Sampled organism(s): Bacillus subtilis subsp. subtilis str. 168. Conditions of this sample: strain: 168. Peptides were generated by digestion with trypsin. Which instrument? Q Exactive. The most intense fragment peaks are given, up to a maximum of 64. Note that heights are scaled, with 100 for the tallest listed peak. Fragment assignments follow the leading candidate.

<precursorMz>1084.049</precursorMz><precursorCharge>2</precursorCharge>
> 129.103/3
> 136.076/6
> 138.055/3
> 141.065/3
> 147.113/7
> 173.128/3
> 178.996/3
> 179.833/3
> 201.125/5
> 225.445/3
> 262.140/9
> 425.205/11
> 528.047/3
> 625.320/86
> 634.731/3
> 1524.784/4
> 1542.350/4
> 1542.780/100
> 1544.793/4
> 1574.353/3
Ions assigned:
y1-H2O: 129.103
Imm-Y: 136.076
y1: 147.113
internal VT-CO: 173.128
internal VT: 201.125
y5: 625.320
b16-H2O: 1524.784
b16: 1542.780
Top hit: AASKLAEEGFDAAAIPYDVTK [speculative, 35%] / IKGPQAEEGIEKWIYDYK [speculative, 15%]
The evidence is split between these peptides.
Observed mass: 2166.083 Da